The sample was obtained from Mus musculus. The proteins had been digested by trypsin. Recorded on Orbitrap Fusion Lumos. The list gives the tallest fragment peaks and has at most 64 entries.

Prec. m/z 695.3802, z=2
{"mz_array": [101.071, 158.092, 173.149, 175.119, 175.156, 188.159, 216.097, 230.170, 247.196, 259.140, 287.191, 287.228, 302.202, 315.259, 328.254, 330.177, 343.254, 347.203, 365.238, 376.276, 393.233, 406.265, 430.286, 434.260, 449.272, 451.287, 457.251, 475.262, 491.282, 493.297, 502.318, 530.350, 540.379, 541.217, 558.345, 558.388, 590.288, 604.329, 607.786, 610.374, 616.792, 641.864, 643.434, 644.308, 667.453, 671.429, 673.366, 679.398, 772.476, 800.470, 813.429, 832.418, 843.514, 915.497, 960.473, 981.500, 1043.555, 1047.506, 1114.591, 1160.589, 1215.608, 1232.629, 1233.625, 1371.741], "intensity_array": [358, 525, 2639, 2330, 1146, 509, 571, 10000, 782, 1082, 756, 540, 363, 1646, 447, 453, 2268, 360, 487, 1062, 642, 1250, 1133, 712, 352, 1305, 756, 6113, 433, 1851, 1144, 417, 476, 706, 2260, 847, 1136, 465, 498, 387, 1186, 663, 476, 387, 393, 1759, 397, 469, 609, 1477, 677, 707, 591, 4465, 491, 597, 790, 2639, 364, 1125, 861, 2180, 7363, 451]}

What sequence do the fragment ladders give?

The precursor appears at m/z 695.3802 with charge 2+; its neutral mass is 1388.746 Da.

y ladder, read from the C-terminal end, beginning with water plus a proton (19.018):
y1 175.119: +156.101 = R
y3 347.203: +172.084 = perhaps A + T (order unknown)
y4 475.262: +128.059 = Q
y5 590.288: +115.026 = D
y7 832.418: +242.130 = perhaps E + L/I (order unknown)
y8 960.473: +128.055 = Q
y9 1047.506: +87.033 = S
What is left from the last y ion to MH+: 342.25 = L/I with the terminal +229.16

The b-ion series, read from the N-terminus, with a start of 1.007 (one proton):
b1 343.254: +342.247 = L/I with the terminal +229.16
b2 430.286: +87.032 = S
b3 558.345: +128.059 = Q
b4 671.429: +113.084 = L/I
b5 800.470: +129.041 = E
b6 915.497: +115.027 = D
b7 1043.555: +128.058 = Q
b8 1114.591: +71.036 = A
(MH+ - H2O) less the final b ion: 257.15 = perhaps R + T (order unknown)

From b 1114.591, y 175.119 and the neutral mass: 101.05 = T

The matching peptide is [TMT6plex]-LSQLEDQATR; 1388.746 Da is its calculated mass. The mass differences alone cannot distinguish L from I.

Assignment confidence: 0.99
Matched peaks: 101.071 is immonium Q, 158.092 is y1-17, 175.119 is y1, 216.097 is int. SQ, 230.170 is intact tag, 259.140 is y2-17, 315.259 is a1, 330.177 is y3-17, 343.254 is b1, 347.203 is y3, 430.286 is b2, 457.251 is y4-18, 475.262 is y4, 530.350 is a3, 558.345 is b3, 590.288 is y5, 643.434 is a4, 671.429 is b4, 772.476 is a5, 800.470 is b5, 832.418 is y7, 915.497 is b6, 960.473 is y8, 1043.555 is b7, 1047.506 is y9, 1114.591 is b8